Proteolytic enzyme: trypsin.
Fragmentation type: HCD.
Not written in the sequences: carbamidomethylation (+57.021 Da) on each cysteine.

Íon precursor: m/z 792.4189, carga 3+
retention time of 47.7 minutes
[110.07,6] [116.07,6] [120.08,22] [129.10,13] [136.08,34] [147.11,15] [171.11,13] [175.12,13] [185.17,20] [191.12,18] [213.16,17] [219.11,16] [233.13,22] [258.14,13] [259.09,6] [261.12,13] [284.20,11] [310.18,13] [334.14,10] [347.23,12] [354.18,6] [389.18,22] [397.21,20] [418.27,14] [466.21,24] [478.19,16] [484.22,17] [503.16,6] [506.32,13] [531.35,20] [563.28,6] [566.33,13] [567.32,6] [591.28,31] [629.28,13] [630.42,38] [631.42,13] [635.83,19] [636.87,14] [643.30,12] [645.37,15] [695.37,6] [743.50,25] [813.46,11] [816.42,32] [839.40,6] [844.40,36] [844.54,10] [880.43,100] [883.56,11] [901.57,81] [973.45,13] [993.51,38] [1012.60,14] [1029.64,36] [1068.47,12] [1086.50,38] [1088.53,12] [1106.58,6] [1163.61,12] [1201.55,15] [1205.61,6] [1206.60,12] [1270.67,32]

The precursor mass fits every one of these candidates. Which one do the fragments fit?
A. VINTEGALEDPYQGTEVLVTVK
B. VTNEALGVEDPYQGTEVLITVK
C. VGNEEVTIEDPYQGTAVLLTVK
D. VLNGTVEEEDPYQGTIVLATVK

D, namely VLNGTVEEEDPYQGTIVLATVK. Count of matched b and y ions: 3 for A, 2 for B, 8 for C and 12 for D.

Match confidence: firm
Annotated peaks: y(9) at 901.57, y(6) at 630.42, b(10) at 1086.50, y(10) at 1029.64, Imm-Y at 136.08, y(7) at 743.50, internal PYQ at 389.18, a(2) at 185.17, y(5) at 531.35, b(2) at 213.16, y(12)++ at 645.37, y(1) at 147.11, y(12)-NH3++ at 636.87, y(10)-NH3 at 1012.60, y(4) at 418.27, b(3)-NH3 at 310.18, y(1)-H2O at 129.10, b(6)-H2O at 566.33, y(10)-H2O++ at 506.32, internal GTV at 258.14, y(3) at 347.23, b(10)-H2O at 1068.47, y(9)-H2O at 883.56, internal VLA at 284.20, y(8) at 844.54, b(6)-NH3 at 567.32, internal EEED at 503.16, b(7)-H2O at 695.37